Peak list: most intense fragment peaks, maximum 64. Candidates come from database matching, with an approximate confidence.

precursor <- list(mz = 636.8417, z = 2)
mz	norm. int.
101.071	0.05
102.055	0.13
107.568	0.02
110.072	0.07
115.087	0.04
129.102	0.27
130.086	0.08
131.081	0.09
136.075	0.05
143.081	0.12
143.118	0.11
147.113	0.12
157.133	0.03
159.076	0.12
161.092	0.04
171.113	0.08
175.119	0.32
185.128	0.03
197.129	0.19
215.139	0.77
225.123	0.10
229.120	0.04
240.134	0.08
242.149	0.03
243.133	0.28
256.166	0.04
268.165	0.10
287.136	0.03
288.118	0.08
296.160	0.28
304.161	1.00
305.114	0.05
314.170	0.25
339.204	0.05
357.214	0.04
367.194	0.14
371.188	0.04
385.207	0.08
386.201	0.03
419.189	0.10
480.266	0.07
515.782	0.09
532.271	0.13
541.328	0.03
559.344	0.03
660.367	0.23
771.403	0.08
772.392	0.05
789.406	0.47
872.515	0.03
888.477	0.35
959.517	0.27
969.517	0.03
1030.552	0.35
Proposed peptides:
- ELAAVEKLDER [99%]
Modifications: none | Molecular formula: C54H93N15O20 | Theoretical neutral mass: 1271.6721 Da | Mass error: -2.6 ppm | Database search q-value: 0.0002 | Observed mass: 1271.669 Da
Fragment ions:
y2	304.161
a2	215.139
y6	789.406
y7	888.477
y9	1030.552
y1	175.119
b3-18	296.160
b2	243.133
y8	959.517
b3	314.170
y5	660.367
b4-18	367.194
y4	532.271
a1	102.055
internal AA	143.081
internal AV-28	143.118
y3	419.189
b2-18	225.123
y9^2+	515.782
internal AV	171.113
y6-18	771.403
b4	385.207
internal AA-28	115.087
internal VE	229.120
a4	357.214
internal LAA	256.166
y2-17	287.136
b9	969.517
internal AAV	242.149
y6-18^2+	386.201
internal LA	185.128
internal LA-28	157.133

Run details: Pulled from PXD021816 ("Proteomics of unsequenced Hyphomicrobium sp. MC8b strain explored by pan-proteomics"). Species sampled: Hyphomicrobium sp. MC8b. Sample conditions: strain: MC8b; material: cells; medium: mineral minimal medium; time: exponential phase; genome: PRJEB40967. Proteins were cut into peptides with trypsin. Instrument of acquisition: Q Exactive HF.